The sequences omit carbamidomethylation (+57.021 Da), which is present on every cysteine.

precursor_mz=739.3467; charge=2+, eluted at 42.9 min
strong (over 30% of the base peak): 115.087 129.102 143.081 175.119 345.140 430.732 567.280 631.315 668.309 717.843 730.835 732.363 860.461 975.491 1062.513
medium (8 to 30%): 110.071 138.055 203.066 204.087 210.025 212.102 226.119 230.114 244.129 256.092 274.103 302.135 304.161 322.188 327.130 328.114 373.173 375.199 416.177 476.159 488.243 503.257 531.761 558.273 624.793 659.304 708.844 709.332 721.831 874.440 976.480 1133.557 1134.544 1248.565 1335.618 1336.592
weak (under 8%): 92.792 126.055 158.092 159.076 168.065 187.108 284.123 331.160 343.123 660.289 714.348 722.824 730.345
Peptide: (carb)-VSDASDKTQQAER (99%)
Mods: carbamylation on the N-terminus | Precursor mass error: -1.1 ppm | Explained intensity: 71% | Bonds covered: 12 of 12 | From protein: Laminin subunit gamma-2 (LAMC2, Q13753) | Residues: 983-995
Matched peaks: 115.087 (a1), 143.081 (b1), 158.092 (y1-NH3), 159.076 (int(AS)), 175.119 (y1), 203.066 (int(SD)), 212.102 (b2-H2O), 230.114 (b2), 244.129 (int(DK)), 256.092 (int(SDA-H2O)), 274.103 (int(SDA)), 304.161 (y2), 327.130 (b3-H2O), 331.160 (int(SDK)), 345.140 (b3), 375.199 (y3), 416.177 (b4), 430.732 (y7^2+), 488.243 (y8^2+), 503.257 (y4), 531.761 (y9^2+), 558.273 (y10-H2O^2+), 567.280 (y10^2+), 624.793 (y11^2+), 631.315 (y5), 659.304 (y12-H2O^2+), 668.309 (y12^2+), 714.348 (y6-H2O), 730.345 (precursor-H2O^2+), 730.835 (precursor-NH3^2+), 732.363 (y6), 860.461 (y7), 975.491 (y8), 1062.513 (y9), 1133.557 (y10), 1335.618 (y12)

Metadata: Organism: Homo sapiens. The protease here was trypsin. Frag. method: HCD.